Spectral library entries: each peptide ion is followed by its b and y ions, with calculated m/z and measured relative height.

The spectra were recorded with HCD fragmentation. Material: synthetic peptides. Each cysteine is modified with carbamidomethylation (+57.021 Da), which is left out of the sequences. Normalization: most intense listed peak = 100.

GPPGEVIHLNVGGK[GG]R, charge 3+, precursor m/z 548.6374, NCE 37
(155.08) 62 <b2> / (175.12) 26 <y1> / (309.16) 4 <b4> / (417.26) 4 <y2>
(474.28) 5 <y3> / (497.78) 36 <y8^2+> / (531.30) 37 <y4> / (554.32) 10 <y9^2+>
(603.86) 5 <y10^2+> / (630.37) 18 <y5> / (668.38) 6 <y11^2+> / (696.89) 14 <y12^2+>
(744.41) 72 <y6> / (745.42) 94 <y13^2+> / (857.50) 70 <y7> / (994.55) 100 <y8>
(1107.64) 32 <y9> / (1206.71) 6 <y10>

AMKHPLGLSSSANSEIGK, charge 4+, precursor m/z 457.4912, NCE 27
(147.11) 13 <y1> / (203.08) 8 <b2> / (204.13) 48 <y2> / (267.15) 4 <y5^2+>
(317.22) 50 <y3> / (324.17) 9 <y6^2+> / (339.69) 4 <b6^2+> / (359.69) 1 <y7^2+>
(368.20) 5 <b7^2+> / (403.21) 2 <y8^2+> / (424.74) 32 <b8^2+> / (446.26) 21 <y4>
(461.23) 2 <b14^3+> / (468.26) 33 <b9^2+> / (511.78) 22 <b10^2+> / (533.29) 77 <y5>
(546.78) 39 <y11^2+> / (555.29) 38 <b11^2+> / (590.81) 18 <b12^2+> / (647.34) 100 <y6>
(647.83) 9 <b13^2+> / (678.38) 8 <b6> / (691.35) 2 <b14^2+> / (718.37) 17 <y7>
(735.40) 4 <b7> / (755.87) 3 <b15^2+> / (805.41) 6 <y8> / (848.48) 8 <b8>
(935.51) 5 <b9>

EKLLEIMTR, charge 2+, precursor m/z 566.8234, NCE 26
(175.12) 6 <y1> / (258.14) 15 <b2> / (276.17) 8 <y2> / (371.23) 34 <b3>
(407.21) 15 <y3> / (484.31) 13 <b4> / (502.30) 18 <y8^2+> / (520.29) 33 <y4>
(613.36) 5 <b5> / (649.33) 64 <y5> / (762.42) 80 <y6> / (857.48) 2 <b7>
(875.50) 100 <y7>

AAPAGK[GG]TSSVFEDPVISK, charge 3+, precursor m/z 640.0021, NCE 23
(143.08) 20 <b2> / (147.11) 2 <y1> / (234.14) 12 <y2> / (240.13) 5 <b3>
(272.18) 2 <y5^2+> / (311.17) 5 <b4> / (347.23) 5 <y3> / (467.75) 49 <y8^2+>
(517.28) 7 <y9^2+> / (543.35) 29 <y5> / (560.80) 2 <y10^2+> / (604.31) 2 <y11^2+>
(630.81) 5 <b12^2+> / (658.38) 37 <y6> / (775.91) 5 <y13^2+> / (787.42) 59 <y7>
(804.42) 20 <y14^2+> / (839.94) 20 <y15^2+> / (885.44) 7 <b9> / (888.46) 100 <y16^2+>
(934.49) 90 <y8> / (984.51) 10 <b10> / (1033.56) 7 <y9>